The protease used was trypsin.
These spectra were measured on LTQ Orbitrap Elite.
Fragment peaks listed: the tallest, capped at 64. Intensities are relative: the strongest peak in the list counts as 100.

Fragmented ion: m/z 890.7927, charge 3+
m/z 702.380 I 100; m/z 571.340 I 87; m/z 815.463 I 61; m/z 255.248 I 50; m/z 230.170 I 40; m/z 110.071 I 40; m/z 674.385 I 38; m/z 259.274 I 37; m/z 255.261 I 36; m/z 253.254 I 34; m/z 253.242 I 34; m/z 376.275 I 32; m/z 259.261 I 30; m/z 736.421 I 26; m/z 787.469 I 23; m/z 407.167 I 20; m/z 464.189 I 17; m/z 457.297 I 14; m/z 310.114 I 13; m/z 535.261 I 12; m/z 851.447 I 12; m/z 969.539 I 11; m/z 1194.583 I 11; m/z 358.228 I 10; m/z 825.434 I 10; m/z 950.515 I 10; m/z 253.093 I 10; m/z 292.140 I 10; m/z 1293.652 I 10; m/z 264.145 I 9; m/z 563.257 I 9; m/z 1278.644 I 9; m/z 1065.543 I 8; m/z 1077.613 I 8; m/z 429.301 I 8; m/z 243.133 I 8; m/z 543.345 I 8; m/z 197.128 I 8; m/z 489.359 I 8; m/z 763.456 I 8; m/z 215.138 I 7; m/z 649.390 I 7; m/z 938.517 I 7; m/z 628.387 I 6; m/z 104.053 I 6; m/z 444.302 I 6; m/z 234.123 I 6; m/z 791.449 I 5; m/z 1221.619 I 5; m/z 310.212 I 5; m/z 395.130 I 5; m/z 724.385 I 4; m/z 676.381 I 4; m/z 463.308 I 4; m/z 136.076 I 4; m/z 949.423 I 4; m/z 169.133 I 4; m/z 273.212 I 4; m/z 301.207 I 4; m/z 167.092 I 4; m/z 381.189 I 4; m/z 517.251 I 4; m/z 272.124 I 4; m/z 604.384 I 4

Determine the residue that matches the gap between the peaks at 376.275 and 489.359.
Subtraction gives 113.084, which matches the residue mass of leucine or isoleucine (L/I) (113.084).

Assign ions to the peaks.
imm. M: 104.05
imm. H: 110.07
tag ion: 230.17
internal HD: 253.09
internal DGV: 272.12
a1: 273.21
internal PGH: 292.14
b1: 301.21
internal GHD: 310.11
b2: 358.23
y1: 376.28
internal PGHD: 407.17
a3: 429.30
b3: 457.30
internal PGHDG: 464.19
y2: 489.36
a4: 543.35
internal PGHDGV: 563.26
b4: 571.34
y3: 649.39
a5: 674.39
b5: 702.38
y4: 736.42
a6: 787.47
b6: 815.46
y5: 851.45
y6: 950.52
b8: 969.54
y7: 1065.54
y8: 1194.58
b10: 1221.62
b11: 1278.64
y9: 1293.65

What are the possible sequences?
(+229.16)-AGVNMIPGHDGVVEDVDSC(+57.02)IK(+229.16) 0.99

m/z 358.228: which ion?
The peak at m/z 358.228 is assigned to b2, which represents the first 2 residues (AG), charge 1+.

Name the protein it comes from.
Propionyl-CoA carboxylase alpha chain, mitochondrial (MGAL_10B025747, A0A8B6EHM7), residues 398 to 418.

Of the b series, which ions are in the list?
b1, b2, b3, b4, b5, b6, b8, b10 and b11.